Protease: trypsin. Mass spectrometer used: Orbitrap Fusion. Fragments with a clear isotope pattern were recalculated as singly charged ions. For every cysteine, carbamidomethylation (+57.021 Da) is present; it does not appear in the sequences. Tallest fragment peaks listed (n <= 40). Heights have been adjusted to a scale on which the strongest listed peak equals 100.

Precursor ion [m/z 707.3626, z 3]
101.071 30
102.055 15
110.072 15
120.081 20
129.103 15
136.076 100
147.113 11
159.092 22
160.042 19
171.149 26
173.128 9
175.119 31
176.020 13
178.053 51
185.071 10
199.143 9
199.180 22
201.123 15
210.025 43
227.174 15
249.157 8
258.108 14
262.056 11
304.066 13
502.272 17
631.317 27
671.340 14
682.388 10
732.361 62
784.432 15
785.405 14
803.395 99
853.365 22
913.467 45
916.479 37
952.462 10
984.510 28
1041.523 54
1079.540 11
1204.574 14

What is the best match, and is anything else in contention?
{"SLRDQALEQYLATEQAQR": "99%"}

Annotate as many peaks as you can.
101.071 -> Q immonium, 102.055 -> E immonium, 136.076 -> Y immonium, 173.128 -> a2, 175.119 -> y1, 201.123 -> b2, 258.108 -> internal EQ, 502.272 -> y4, 631.317 -> y5, 671.340 -> b6, 732.361 -> y6, 784.432 -> b7, 803.395 -> y7, 913.467 -> b8, 916.479 -> y8, 1041.523 -> b9, 1079.540 -> y9, 1204.574 -> b10